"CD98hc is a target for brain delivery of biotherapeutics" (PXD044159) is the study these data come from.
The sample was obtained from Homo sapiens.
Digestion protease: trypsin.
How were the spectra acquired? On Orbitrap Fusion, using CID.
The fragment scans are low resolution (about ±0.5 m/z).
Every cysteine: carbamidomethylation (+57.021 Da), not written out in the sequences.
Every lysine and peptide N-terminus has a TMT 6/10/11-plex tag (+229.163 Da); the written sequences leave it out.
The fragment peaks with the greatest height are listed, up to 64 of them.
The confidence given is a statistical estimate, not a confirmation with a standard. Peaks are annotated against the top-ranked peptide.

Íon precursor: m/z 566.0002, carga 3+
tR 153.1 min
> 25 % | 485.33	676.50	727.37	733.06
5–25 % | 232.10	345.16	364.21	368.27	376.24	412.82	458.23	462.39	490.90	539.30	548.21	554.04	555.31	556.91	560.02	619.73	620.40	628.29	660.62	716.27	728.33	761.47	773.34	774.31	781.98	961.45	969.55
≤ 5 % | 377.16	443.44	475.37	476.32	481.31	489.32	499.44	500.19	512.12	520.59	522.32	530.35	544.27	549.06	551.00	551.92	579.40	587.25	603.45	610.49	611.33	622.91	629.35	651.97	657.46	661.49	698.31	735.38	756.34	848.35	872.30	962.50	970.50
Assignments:
| m/z | ion |
|---|---|
| 733.06 | b12++ |
| 485.33 | a3+ or y9++ |
| 676.50 | b11++ |
| 727.37 | b5+ |
| 232.10 | y2+ |
| 412.82 | b6++ |
| 773.34 | y7+ |
| 628.29 | b4+ |
| 728.33 | b5+ 13C |
| 345.16 | y3+ |
| 462.39 | b7++ |
| 969.55 | y9+ |
| 619.73 | b10++ |
| 555.31 | b9++ |
| 716.27 | y6+ |
| 458.23 | y4+ |
| 774.31 | y7+ 13C |
| 587.25 | y5+ |
| 970.50 | y9+ 13C |
| 629.35 | b4+ 13C |
Candidate sequences: {"AIVDVPVGEELLGR": 0.99}
Molecular formula: C73[13C]4H131N18[15N]O23
Monoisotopic mass: 1694.9770 Da
Precursor error: +1.1 ppm
Explained intensity: 66%
Backbone bonds with an ion: 9 of 13
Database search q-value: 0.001
Source protein: ATP synthase F(1) complex subunit alpha, mitochondrial (ATP5F1A, P25705)
Residues: 136-149
Species: Homo sapiens
Observed mass: 1694.979 Da
Cleavage: one end was not made by the enzyme
Order not shown by the fragments: A1-D4, G13-R14